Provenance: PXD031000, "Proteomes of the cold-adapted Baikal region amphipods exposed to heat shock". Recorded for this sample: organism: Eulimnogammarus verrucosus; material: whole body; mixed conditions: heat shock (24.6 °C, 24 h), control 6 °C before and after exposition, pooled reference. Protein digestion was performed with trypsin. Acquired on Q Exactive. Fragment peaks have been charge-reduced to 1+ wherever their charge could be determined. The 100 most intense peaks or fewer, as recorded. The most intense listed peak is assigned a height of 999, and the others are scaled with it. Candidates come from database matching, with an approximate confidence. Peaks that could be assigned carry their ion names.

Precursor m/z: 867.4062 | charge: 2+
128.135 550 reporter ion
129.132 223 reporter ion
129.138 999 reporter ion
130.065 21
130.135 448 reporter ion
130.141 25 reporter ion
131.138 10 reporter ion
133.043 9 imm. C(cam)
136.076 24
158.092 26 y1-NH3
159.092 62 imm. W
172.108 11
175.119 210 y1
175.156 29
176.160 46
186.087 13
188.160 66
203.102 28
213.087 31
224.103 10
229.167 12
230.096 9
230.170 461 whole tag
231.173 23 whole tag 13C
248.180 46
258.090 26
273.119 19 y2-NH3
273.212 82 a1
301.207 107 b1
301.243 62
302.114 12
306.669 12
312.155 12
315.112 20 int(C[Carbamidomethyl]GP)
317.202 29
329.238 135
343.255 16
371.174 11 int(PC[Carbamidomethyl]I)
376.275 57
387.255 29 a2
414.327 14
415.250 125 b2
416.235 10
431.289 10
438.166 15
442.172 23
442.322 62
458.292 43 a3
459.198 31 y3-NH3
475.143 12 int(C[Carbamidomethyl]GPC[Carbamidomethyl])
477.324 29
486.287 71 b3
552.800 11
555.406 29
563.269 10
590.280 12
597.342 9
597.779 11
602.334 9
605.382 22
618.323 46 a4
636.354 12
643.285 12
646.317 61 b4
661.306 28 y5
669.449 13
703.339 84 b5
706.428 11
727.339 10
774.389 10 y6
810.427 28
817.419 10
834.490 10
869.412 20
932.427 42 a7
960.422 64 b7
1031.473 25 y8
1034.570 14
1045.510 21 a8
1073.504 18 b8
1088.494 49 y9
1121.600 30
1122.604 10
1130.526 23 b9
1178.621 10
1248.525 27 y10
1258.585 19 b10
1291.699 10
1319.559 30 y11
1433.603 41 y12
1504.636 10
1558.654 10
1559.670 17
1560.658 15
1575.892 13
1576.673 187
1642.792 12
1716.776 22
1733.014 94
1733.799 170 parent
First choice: [TMT6plex]-ANAC[Carbamidomethyl]GPC[Carbamidomethyl]IGQWDR - 99%
Modifications: a TMT 6/10/11-plex tag on the N-terminus, carbamidomethylation on C4 and carbamidomethylation on C7
Chemical formula: C69[13C]4H113N22[15N]O22S2
Theoretical neutral mass: 1732.7976 Da
Explained intensity: 74%
Backbone bonds with an ion: 10 of 12
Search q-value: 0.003
Peptide ends: one end was not made by the enzyme
Order taken from the database: P6-C7, W11-D12